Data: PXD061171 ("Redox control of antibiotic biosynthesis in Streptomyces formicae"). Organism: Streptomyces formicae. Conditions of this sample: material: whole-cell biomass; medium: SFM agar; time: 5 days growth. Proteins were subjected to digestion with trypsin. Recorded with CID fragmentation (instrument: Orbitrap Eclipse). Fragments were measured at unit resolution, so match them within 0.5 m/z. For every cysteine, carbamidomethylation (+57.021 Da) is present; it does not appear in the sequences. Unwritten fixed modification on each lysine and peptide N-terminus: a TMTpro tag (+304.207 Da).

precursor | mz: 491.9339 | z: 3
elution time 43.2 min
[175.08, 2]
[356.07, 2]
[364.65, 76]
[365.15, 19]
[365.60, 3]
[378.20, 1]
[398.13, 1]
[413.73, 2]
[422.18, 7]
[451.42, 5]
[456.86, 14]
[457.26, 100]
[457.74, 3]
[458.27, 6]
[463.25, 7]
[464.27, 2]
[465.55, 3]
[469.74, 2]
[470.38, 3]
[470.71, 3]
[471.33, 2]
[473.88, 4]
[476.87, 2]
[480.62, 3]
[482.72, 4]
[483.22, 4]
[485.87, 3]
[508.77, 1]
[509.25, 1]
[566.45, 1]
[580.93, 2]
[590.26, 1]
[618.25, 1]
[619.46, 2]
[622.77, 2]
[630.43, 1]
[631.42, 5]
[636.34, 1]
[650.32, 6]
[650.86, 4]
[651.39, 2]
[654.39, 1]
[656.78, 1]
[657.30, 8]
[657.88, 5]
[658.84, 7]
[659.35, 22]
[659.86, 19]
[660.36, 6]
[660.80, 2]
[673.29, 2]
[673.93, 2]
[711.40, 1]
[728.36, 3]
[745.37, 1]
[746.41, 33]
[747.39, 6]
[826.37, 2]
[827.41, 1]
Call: SAPADGGRPWR
Confidence: almost certain, 99%
Modified residues: only the fixed ones
Chemical formula: C58[13C]7H101N19[15N]2O18
Theoretical neutral mass: 1472.7809 Da
Mass error: -0.7 ppm
Neutral mass: 1472.780 Da
Residues the ladder does not order: S1-A2, G6-W10
Peaks accounted for: 364.65 is y6 2+; 457.26 is y8 2+; 463.25 is b2; 631.42 is b4; 746.41 is b5; 650.32 is b10 2+; 464.27 is b2 iso1; 747.39 is b5 iso1